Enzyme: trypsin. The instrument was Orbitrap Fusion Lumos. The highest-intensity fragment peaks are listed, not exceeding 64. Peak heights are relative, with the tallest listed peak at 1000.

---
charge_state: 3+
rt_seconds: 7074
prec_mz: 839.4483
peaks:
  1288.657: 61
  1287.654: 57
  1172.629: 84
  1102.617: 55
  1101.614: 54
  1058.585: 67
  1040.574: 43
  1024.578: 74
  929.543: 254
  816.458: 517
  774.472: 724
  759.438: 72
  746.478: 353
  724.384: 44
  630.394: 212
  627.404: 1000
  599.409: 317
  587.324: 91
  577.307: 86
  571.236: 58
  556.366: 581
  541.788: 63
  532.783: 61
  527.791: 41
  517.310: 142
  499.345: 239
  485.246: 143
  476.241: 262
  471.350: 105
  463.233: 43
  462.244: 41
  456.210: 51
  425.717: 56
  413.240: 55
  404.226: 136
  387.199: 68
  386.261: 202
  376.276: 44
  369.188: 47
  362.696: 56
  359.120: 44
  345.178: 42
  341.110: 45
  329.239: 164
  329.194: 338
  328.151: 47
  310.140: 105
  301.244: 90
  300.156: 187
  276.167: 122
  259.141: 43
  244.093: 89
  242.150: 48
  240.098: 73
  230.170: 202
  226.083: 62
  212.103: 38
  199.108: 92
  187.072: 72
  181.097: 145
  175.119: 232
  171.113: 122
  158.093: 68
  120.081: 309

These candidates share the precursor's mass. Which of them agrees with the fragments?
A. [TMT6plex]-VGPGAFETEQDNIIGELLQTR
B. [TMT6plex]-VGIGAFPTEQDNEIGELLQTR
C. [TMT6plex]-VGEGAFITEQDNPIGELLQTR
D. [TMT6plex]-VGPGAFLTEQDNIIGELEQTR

B. A count of matched b and y ions gives 10 for A, 18 for B, 10 for C and 9 for D.

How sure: secure, 99%
Interpreted peaks: 175.12 y1; 276.17 y2; 404.23 y3; 517.31 y4; 630.39 y5; 759.44 y6; 816.46 y7; 929.54 y8; 1058.59 y9; 1172.63 y10; 1287.65 y11; 329.24 b1; 386.26 b2; 499.35 b3; 556.37 b4; 627.40 b5; 774.47 b6; 1101.61 b9; 158.09 y1-NH3; 259.14 y2-NH3; 387.20 y3-NH3; 1040.57 y9-H2O; 301.24 a1; 471.35 a3; 599.41 a5; 746.48 a6; 171.11 internal GI; 181.10 internal PT-H2O; 187.07 internal GE; 199.11 internal PT; 242.15 internal LQ; 244.09 internal QD; 300.16 internal EIG; 310.14 internal PTE-H2O; 328.15 internal PTE; 341.11 internal DNE-H2O; 359.12 internal DNE; 413.24 internal IGEL; 456.21 internal PTEQ; 571.24 internal PTEQD; 120.08 imm(F); 230.17 tag ion; 1102.62 b9 M+1; 1288.66 y11 M+1